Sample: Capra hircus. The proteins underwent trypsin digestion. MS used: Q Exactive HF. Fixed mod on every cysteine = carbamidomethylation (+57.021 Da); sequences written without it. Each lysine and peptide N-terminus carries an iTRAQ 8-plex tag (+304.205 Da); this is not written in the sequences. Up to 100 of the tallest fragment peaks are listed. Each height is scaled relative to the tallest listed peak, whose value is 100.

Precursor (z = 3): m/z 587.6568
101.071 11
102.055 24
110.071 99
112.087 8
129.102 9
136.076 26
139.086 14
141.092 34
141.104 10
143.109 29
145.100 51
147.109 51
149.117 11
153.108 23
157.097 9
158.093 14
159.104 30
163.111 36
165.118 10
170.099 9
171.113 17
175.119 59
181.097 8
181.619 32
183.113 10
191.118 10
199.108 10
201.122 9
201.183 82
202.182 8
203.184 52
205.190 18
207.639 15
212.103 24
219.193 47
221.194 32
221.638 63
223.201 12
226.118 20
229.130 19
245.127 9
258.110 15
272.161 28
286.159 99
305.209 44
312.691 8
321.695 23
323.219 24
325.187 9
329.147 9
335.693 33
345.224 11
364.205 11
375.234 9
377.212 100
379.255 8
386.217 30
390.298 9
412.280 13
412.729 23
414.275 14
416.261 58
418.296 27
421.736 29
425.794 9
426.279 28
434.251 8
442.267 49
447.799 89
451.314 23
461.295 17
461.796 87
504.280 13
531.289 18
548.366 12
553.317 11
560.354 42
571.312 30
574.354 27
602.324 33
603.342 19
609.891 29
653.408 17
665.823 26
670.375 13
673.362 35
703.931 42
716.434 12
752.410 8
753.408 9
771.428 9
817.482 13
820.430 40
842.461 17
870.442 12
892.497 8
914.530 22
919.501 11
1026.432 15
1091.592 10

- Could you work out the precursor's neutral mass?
  Take the m/z, subtract 1.00728, multiply what remains by 3, and you get 1759.949 Da.

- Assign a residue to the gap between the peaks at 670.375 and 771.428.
  The observed gap, 101.053, agrees with the residue mass of threonine (T), 101.048.

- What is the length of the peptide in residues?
  Peptide length = 14 residues.

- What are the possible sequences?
  HEVTAVFAADAVAR (confidence 99%)

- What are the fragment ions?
  175.119 y1
345.224 y3
416.261 y4
531.289 y5
602.324 y6
673.362 y7
820.430 y8
919.501 y9
1091.592 y11
442.267 b1
221.638 b1++
571.312 b2
286.159 b2++
670.375 b3
335.693 b3++
771.428 b4
386.217 b4++
842.461 b5
421.736 b5++
158.093 y1-NH3
229.130 y2-NH3
753.408 b4-H2O
377.212 b4-H2O++
412.729 b5-H2O++
414.275 a1
258.110 internal AAD
272.161 internal VTA
329.147 internal AADA
102.055 imm. E
110.071 imm. H
112.087 imm. R-NH3
305.209 cleaved tag